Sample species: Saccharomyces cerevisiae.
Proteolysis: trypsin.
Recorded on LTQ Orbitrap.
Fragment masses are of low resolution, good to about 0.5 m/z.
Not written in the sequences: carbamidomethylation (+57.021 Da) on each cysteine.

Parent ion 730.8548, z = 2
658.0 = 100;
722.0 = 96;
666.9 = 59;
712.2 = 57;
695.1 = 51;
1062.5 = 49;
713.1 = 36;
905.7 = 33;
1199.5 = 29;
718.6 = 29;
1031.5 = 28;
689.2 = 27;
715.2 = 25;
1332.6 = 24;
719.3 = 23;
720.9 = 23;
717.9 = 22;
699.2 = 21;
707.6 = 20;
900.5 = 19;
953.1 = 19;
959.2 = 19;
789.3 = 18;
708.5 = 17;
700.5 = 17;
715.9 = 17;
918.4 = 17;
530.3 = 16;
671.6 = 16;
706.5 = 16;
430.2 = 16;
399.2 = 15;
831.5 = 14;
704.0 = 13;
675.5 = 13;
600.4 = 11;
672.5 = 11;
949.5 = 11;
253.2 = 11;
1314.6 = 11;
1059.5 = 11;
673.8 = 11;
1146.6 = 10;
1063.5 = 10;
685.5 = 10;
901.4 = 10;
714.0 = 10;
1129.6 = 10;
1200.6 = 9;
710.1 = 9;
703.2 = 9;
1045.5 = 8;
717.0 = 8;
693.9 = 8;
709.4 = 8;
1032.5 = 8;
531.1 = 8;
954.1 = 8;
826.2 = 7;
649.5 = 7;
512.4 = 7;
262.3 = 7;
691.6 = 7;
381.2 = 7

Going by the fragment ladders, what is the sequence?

The precursor at m/z 730.8548 with charge 2+ has a neutral mass of 1459.695 Da.

y ladder from the C-terminus, baseline water + proton = 19.018:
y2 262.3: +243.3 = a gap consistent with D + K/Q, or E + N, or G + W, or R + S
y3 399.2: +136.9 = H
y4 512.4: +113.2 = L/I
y5 675.5: +163.1 = Y
y6 789.3: +113.8 = N
y7 918.4: +129.1 = E
y8 1031.5: +113.1 = L/I
y9 1146.6: +115.1 = D
y ion 1332.6: +186.0 = a gap consistent with W, or A + D, or E + G, or S + V
End of the y ladder to MH+: 128.1 = K/Q

The b series is read from the N-terminus and starts from a proton (1.007):
b ion 430.2: +429.2 = a gap that this step does not resolve
b ion 949.5: +519.3 = a gap that this step does not resolve
b ion 1062.5: +113.0 = L/I
b ion 1199.5: +137.0 = H
b ion 1314.6: +115.1 = D
From: last b ion; to: whole peptide (MH+ - H2O); difference: 128.1 = K/Q

These singly charged ions give only part of the sequence: (K/Q)<gap 186.0>DLENYLHD(K/Q). I and L are not distinguished.

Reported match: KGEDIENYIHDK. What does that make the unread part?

186.0: GE, 186.064 by calculation
Whole peptide: calculated 1459.694 Da, measured 1459.695.

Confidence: 99%
Peak identities: 262.3 is y2; 381.2 is y3-18; 399.2 is y3; 430.2 is b4; 512.4 is y4; 600.4 is b10^2+; 658.0 is b11^2+ or y11-18^2+; 666.9 is y11^2+; 675.5 is y5; 722.0 is p-18^2+; 789.3 is y6; 918.4 is y7; 949.5 is b8; 1031.5 is y8; 1032.5 is y8 isotope; 1045.5 is b9-17; 1062.5 is b9; 1063.5 is b9 isotope; 1146.6 is y9; 1199.5 is b10; 1200.6 is b10 isotope; 1314.6 is b11; 1332.6 is y11